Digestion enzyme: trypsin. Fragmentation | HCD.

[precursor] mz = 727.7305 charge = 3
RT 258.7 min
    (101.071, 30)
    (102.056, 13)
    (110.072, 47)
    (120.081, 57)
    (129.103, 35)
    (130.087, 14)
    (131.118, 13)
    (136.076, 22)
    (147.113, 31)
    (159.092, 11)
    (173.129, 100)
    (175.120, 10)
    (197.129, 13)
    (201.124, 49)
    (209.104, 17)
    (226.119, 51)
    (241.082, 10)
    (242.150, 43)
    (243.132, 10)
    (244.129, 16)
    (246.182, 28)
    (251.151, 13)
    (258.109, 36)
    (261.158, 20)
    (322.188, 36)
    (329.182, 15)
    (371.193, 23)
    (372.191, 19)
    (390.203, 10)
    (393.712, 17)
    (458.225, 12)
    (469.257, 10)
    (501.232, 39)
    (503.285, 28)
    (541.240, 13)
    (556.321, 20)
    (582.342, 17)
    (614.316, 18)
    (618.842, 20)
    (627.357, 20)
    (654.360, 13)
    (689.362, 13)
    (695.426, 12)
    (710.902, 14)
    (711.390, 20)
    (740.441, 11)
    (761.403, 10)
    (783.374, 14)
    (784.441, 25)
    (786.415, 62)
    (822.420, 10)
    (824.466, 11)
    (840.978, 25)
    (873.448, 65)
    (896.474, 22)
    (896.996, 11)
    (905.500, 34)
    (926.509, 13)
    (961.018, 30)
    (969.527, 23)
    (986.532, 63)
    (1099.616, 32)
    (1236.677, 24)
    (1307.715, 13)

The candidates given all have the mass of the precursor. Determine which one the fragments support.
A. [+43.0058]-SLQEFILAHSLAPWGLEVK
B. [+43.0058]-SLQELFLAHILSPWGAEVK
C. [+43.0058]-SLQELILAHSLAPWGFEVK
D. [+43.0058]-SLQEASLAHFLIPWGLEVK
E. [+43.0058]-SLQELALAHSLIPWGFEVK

Choice B ([+43.0058]-SLQELFLAHILSPWGAEVK).

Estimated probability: 99%
Peak annotations: {"147.113": "y1 +K", "246.182": "y2 +V", "503.285": "y5 +GAE", "689.362": "y6 +W", "786.415": "y7 +P", "393.712": "y7++", "873.448": "y8 +S", "986.532": "y9 +L", "1099.616": "y10 +I", "1236.677": "y11 +H", "618.842": "y11++", "1307.715": "y12 +A", "654.360": "y12++", "710.902": "y13++ +L", "784.441": "y14++ +F", "840.978": "y15++ +L", "905.500": "y16++ +E", "969.527": "y17++ +Q", "244.129": "b2 +[+43.0058]-SL", "372.191": "b3 +Q", "501.232": "b4 +E", "614.316": "b5 +L", "129.103": "y1-H2O", "130.087": "y1-NH3", "961.018": "y17-NH3++", "226.119": "b2-H2O", "173.129": "internal LS-CO", "201.124": "internal LS", "209.104": "internal AH", "242.150": "internal LQ", "243.132": "internal EL", "251.151": "internal HI", "258.109": "internal QE", "261.158": "internal LF", "322.188": "internal LAH", "371.193": "internal LQE", "390.203": "internal ELF", "469.257": "internal FLAH", "541.240": "internal PWGAE", "101.071": "imm Q", "102.056": "imm E", "110.072": "imm H", "120.081": "imm F", "159.092": "imm W"}